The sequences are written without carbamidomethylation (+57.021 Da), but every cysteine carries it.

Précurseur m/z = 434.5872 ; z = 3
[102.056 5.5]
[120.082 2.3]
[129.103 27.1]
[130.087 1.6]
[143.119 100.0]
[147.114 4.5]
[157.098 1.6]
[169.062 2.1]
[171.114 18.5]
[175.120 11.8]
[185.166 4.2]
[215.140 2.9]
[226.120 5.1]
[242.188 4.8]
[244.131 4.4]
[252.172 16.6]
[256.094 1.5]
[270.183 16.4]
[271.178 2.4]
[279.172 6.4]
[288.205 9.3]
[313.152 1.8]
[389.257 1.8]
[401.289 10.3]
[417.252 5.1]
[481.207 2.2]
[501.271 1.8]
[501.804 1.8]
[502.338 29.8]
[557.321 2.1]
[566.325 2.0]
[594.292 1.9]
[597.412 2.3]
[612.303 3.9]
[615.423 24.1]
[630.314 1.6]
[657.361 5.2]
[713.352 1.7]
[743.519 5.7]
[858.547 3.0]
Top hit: GLEGSDKLTILR [almost certain, 99%]
Mass error: +3.6 ppm
Explained intensity: 67%
Order taken from the database: G1-L2, G4-S5
Fragment ions:
a2	143.119
y4	502.338
y5	615.423
b2	171.114
y1	175.120
y3	401.289
y2	288.205
y6	743.519
E immonium	102.056
int(KL)	242.188
int(DK)	244.131
y7	858.547
int(LT)	215.140
y2-17	271.178
y5-18	597.412
y10-18^2	557.321
y10^2	566.325
y9^2	501.804

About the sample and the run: Sample species: Homo sapiens. Experimental condition: clinical group: histologically normal; time: adult; material: B cells; extract: basic reversed-phase peptide fractionation; method: basic reversed-phase fractionation, LTQ Orbitrap Velos; fraction: 24. Fragmentation type: HCD.